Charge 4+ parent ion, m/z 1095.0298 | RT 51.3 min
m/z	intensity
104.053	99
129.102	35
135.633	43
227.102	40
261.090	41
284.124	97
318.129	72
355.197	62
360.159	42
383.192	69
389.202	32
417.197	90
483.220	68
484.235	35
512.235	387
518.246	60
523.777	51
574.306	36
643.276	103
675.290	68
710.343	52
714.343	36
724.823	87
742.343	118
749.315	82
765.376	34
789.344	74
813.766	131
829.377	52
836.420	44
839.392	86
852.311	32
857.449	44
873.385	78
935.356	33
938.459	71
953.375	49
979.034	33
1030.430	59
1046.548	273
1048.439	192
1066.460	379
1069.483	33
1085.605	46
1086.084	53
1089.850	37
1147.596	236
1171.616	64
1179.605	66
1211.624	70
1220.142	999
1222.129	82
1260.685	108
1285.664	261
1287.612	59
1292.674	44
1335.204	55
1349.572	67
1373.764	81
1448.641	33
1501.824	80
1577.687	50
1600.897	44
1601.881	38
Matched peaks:
765.376	y6
383.192	y6++
836.420	y7 +A
1046.548	y9 +PI
523.777	y9++
1147.596	y10 +T
574.306	y10++
1260.685	y11 +I
1373.764	y12 +L
1501.824	y13 +Q
1600.897	y14 +V
979.034	y17++ +NLE
1085.605	y19++ +NV
1171.616	y21++ +GD
1220.142	y22++ +P
813.766	y22+++
1285.664	y23++ +M
857.449	y23+++
1335.204	y24++ +V
318.129	b3 +TTD
417.197	b4 +V
518.246	b5 +T
749.315	b7 +GC(pam)
953.375	b9 +CT
1066.460	b10 +L
1349.572	b13 +PEG
1448.641	b14 +V
1577.687	b15 +E
1211.624	y22-NH3++
935.356	b9-H2O
1048.439	b10-H2O
389.202	a4
227.102	int(PE)
261.090	int(EM)
284.124	int(PEG)
360.159	int(VEM)
483.220	int(PGDNV)
512.235	int(PEGVE)
643.276	int(PEGVEM)
104.053	M immonium
Candidates:
- TTDVTGC(pam)CTLPEGVEMVMPGDNVNLEVQLITPIAMEKAMR	0.70
Measured neutral mass: 4376.090 Da

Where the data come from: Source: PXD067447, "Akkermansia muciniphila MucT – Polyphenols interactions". Organism: Akkermansia muciniphila ATCC BAA-835. Experimental condition: strain: MucT (ATCC BAA-835); material: cells; medium: basal medium; treatment: vehicle control; time: 12 h. Digest: trypsin. Setup: Orbitrap Exploris 480, HCD.